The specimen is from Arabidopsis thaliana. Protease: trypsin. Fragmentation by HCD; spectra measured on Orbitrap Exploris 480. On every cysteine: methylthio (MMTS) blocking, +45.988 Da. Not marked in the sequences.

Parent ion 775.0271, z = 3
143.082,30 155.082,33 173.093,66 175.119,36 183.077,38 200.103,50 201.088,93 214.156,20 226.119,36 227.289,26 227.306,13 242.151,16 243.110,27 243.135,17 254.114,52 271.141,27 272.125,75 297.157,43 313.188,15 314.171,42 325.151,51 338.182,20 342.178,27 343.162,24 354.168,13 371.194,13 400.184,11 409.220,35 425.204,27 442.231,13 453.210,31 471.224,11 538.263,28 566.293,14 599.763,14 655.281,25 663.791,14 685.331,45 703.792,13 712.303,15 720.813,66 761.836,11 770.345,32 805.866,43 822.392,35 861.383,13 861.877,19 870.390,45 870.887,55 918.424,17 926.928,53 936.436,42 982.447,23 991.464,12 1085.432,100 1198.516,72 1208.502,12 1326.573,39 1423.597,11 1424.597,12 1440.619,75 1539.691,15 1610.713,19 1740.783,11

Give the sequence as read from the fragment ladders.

The 3+ precursor ion, m/z 775.0271, has neutral mass 2322.059 Da.

y series from the C-terminal end, starting value H2O + H+ (19.018):
y1 175.119: +156.101 = R
y2 338.182: +163.063 = Y
y3 409.220: +71.038 = A
y4 538.263: +129.043 = E
y5 685.331: +147.068 = F
y6 822.392: +137.061 = H
y7 936.436: +114.044 = N
y8 1085.432: +148.996 = C(+45.99)
y9 1198.516: +113.084 = L/I
y10 1326.573: +128.057 = Q
y11 1440.619: +114.046 = N
y12 1539.691: +99.072 = V
y13 1610.713: +71.022 = A
From the final y ion to the whole peptide (MH+): 712.35 = a gap, left open

b-ion ladder, read starting at the N-terminus, from a single proton (1.007):
b2 201.088: +200.081 = tentatively A + E, order unknown
b3 272.125: +71.037 = A
b4 343.162: +71.037 = A
b5 471.224: +128.062 = Q

b 471.224 plus y 1610.713 differs from the neutral mass plus two protons by 242.14 = tentatively E + L/I, or K + N, order unknown

Partial sequence: [200.081]AAQ[242.14]AVNQLCNHFEAYR. L is written for L/I.

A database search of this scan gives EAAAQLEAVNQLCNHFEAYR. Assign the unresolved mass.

Gap 200.081 -> EA (200.080)
Gap 242.14 -> LE (242.127)
Whole peptide: calculated 2322.052 Da, measured 2322.059.

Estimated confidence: near certain
Fragment assignments: int AA at 143.082, a2 at 173.093, y1 at 175.119, b2-18 at 183.077, int AQ at 200.103, b2 at 201.088, int QL-28 at 214.156, int QL at 242.151, int NQ at 243.110, int LE at 243.135, b3-18 at 254.114, int AAQ at 271.141, b3 at 272.125, int AQL at 313.188, int LEA at 314.171, b4-18 at 325.151, y2 at 338.182, int VNQ at 342.178, b4 at 343.162, int QLE at 371.194, y3 at 409.220, int AQLE at 442.231, b5-18 at 453.210, b5 at 471.224, y4 at 538.263, b6-18 at 566.293, y9^2+ at 599.763, y10-17^2+ at 655.281, y10^2+ at 663.791, y5 at 685.331, y11-17^2+ at 712.303, y11^2+ at 720.813, y12-17^2+ at 761.836, y12^2+ at 770.345, y13^2+ at 805.866, y6 at 822.392, y14-18^2+ at 861.383, y14-17^2+ at 861.877, y14^2+ at 870.390, y14^2+ M+1 at 870.887, y7-18 at 918.424, y15^2+ at 926.928, y7 at 936.436, y16-17^2+ at 982.447, y8 at 1085.432, y9 at 1198.516, y10 at 1326.573, y11-17 at 1423.597, y11-17 M+1 at 1424.597, y11 at 1440.619, y12 at 1539.691, y13 at 1610.713